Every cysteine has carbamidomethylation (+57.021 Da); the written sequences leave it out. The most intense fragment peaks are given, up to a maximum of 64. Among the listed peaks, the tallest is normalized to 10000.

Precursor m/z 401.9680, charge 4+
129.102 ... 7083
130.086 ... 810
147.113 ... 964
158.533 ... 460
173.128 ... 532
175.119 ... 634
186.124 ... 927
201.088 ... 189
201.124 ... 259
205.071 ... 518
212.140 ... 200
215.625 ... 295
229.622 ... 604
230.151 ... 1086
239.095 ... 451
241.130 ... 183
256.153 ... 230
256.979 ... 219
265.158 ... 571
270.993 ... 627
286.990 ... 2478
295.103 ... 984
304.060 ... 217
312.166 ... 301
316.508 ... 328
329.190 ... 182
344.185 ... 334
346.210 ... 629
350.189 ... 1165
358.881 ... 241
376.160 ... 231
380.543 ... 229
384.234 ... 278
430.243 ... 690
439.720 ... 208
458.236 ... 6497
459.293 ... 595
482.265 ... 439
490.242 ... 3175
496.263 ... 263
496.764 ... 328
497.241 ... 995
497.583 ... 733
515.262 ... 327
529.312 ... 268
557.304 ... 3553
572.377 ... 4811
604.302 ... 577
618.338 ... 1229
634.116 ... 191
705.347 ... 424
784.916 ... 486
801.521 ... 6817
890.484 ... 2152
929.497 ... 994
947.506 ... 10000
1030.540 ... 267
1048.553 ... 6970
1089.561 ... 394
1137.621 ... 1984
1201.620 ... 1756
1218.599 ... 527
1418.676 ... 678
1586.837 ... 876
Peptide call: TRAEVTGSGKKPW[Dioxidation]R (good)
Chemical formula: C68H113N23O22 | Error: -0.1 ppm | Cleavages seen: 8 of 13 | Protein: Large ribosomal subunit protein uL4 (rplD, P60725) | Position in protein: 48-61 | Observed mass: 1603.843 Da
Assignments:
129.102 ... 7083 "?"
130.086 ... 810 "?"
147.113 ... 964 "?"
158.533 ... 460 "?"
173.128 ... 532 "internal VT-CO"
175.119 ... 634 "y1"
186.124 ... 927 "internal GK"
201.088 ... 189 "internal AE"
201.124 ... 259 "internal VT"
205.071 ... 518 "?"
212.140 ... 200 "?"
215.625 ... 295 "?"
229.622 ... 604 "b4++"
230.151 ... 1086 "?"
239.095 ... 451 "?"
241.130 ... 183 "b2-NH3"
256.153 ... 230 "?"
256.979 ... 219 "?"
265.158 ... 571 "?"
270.993 ... 627 "?"
286.990 ... 2478 "?"
295.103 ... 984 "?"
304.060 ... 217 "?"
312.166 ... 301 "b3-NH3"
316.508 ... 328 "y8+++"
329.190 ... 182 "b3"
344.185 ... 334 "?"
346.210 ... 629 "?"
350.189 ... 1165 "y9+++"
358.881 ... 241 "?"
376.160 ... 231 "y2-NH3"
380.543 ... 229 "?"
384.234 ... 278 "?"
430.243 ... 690 "a4"
439.720 ... 208 "?"
458.236 ... 6497 "b4"
459.293 ... 595 "?"
482.265 ... 439 "?"
490.242 ... 3175 "y3"
496.263 ... 263 "?"
496.764 ... 328 "?"
497.241 ... 995 "?"
497.583 ... 733 "?"
515.262 ... 327 "?"
529.312 ... 268 "a5"
557.304 ... 3553 "b5"
572.377 ... 4811 "?"
604.302 ... 577 "?"
618.338 ... 1229 "y4"
634.116 ... 191 "?"
705.347 ... 424 "?"
784.916 ... 486 "?"
801.521 ... 6817 "?"
890.484 ... 2152 "y7"
929.497 ... 994 "y8-H2O"
947.506 ... 10000 "y8"
1030.540 ... 267 "y9-H2O"
1048.553 ... 6970 "y9"
1089.561 ... 394 "?"
1137.621 ... 1984 "?"
1201.620 ... 1756 "?"
1218.599 ... 527 "?"
1418.676 ... 678 "?"
1586.837 ... 876 "?"

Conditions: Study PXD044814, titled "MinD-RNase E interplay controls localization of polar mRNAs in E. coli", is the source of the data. The sample comes from Escherichia coli. Minicells purified and lysed; anti-GFP pull-down of MS2-GFP-bound mRNA-protein complexes; on-bead trypsin digestion, C18 stage tips; nano-UPLC (Easy-nLC1000) 240-min gradient on Q Exactive Plus, HCD; MaxQuant/Perseus analysis. Conditions of this sample: strain: chi1488 (minicell-producing); material: minicells (cell poles); extract: anti-GFP pull-down of MS2-GFP-bound RNA, on-bead tryptic digest. The peptides result from digestion with trypsin. The measurements were made on Q Exactive Plus. Note that fragments of known charge are reported as if singly charged.